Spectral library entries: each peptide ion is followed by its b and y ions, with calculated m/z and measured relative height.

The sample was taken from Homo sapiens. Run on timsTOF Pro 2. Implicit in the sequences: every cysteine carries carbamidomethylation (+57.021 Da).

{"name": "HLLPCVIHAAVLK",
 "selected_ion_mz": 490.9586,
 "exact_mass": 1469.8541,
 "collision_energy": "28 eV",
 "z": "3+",
 "x": [251.150,260.197,364.234,485.768,501.340,521.287,638.398,720.386,751.482],
 "relInt": [63,38,47,53,53,100,44,51,48],
 "assignment": ["b2","y2","b3","b8^2","y5","b9^2","y6","b6","y7"]}

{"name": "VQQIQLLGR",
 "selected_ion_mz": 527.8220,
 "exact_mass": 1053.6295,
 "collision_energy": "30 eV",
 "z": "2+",
 "x": [228.134,232.140,345.224,356.193,458.309,469.277,586.367,699.451,827.510],
 "relInt": [95,64,100,13,28,59,85,54,64],
 "assignment": ["b2","y2","y3","b3","y4","b4","y5","y6","y7"]}

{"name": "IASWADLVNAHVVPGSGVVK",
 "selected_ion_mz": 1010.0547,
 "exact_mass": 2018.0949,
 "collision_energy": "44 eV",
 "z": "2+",
 "x": [402.271,529.277,546.325,643.377,742.446,757.388,841.514,856.456,978.573,1041.536,1049.610,1163.653,1178.595,1262.722,1277.664,1375.806,1376.732],
 "relInt": [30,11,46,100,52,53,32,55,27,49,38,53,27,33,35,23,46],
 "assignment": ["y4","b5","y6","y7","y8","b7","y9","b8","y10","b10","y11","y12","b11","y13","b12","y14","b13"]}